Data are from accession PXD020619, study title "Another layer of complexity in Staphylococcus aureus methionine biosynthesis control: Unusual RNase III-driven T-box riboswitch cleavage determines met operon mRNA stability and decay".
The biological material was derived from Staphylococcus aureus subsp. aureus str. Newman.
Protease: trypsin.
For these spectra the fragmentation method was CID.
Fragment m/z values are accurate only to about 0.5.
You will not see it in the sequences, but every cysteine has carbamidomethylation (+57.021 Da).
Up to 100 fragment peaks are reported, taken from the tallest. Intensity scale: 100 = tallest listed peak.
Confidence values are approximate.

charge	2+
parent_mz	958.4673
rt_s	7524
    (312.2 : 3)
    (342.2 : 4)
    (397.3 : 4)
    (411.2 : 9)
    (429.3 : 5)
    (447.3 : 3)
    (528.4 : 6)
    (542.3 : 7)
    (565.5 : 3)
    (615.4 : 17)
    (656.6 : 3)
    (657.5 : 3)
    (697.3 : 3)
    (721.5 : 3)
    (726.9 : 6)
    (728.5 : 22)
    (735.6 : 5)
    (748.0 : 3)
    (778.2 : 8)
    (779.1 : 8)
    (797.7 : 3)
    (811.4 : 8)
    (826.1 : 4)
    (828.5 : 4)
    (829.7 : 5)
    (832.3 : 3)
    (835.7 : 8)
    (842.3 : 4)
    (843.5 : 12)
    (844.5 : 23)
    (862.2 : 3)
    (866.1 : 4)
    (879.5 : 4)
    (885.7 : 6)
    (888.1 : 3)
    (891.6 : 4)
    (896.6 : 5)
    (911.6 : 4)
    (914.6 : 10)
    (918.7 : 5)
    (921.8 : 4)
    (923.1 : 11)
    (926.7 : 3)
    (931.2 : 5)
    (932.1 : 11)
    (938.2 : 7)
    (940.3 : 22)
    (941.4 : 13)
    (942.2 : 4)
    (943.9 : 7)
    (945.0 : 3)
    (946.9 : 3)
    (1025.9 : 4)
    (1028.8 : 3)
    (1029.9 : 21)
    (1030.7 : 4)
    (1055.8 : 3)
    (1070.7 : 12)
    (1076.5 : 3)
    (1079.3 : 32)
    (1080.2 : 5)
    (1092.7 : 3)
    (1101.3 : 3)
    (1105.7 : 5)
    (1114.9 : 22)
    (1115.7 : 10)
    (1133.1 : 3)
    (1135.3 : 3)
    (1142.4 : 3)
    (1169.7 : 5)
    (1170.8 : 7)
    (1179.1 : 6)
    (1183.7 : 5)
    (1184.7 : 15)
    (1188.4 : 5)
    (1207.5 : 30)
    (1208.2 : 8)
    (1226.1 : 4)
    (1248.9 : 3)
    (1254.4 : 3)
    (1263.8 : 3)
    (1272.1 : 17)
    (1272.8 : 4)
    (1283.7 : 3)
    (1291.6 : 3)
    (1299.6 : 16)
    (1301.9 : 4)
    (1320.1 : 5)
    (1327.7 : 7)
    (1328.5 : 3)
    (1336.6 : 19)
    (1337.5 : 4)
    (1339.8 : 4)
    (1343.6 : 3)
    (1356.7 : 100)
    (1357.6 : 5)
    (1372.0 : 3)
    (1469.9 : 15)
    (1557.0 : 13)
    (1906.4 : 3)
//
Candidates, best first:
- EVMSIGDNLNDLSMLEK[+8.0142] - very strong, 99%
Mods: a heavy SILAC label on K17 | Theoretical neutral mass: 1914.9158 Da | Error: +2.2 ppm | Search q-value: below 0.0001 | Protein's organism: Staphylococcus aureus | Measured neutral mass: 1914.920 Da | Residues whose order the peaks leave open: E1-V2, L9-N10, L15-K17
Fragment annotation:
| m/z | ion |
|---|---|
| 1356.7 | y12 |
| 844.5 | y15++ |
| 728.5 | y6 |
| 615.4 | y5 |
| 1299.6 | y11 |
| 1184.7 | y10 |
| 1469.9 | y13 |
| 1557.0 | y14 |
| 1070.7 | y9 |
| 843.5 | y7 |
| 835.7 | y15-H2O++ |
| 779.1 | y14++ |
| 542.3 | b5-H2O |
| 528.4 | y4 |
| 735.6 | y13++ |
| 429.3 | b4-H2O |
| 1357.6 | y12 isotope |
| 1339.8 | y12-NH3 |
| 397.3 | y3 |
| 828.5 | b8-H2O |
| 342.2 | b3-H2O |
| 1283.7 | b12-H2O |
| 447.3 | b4 |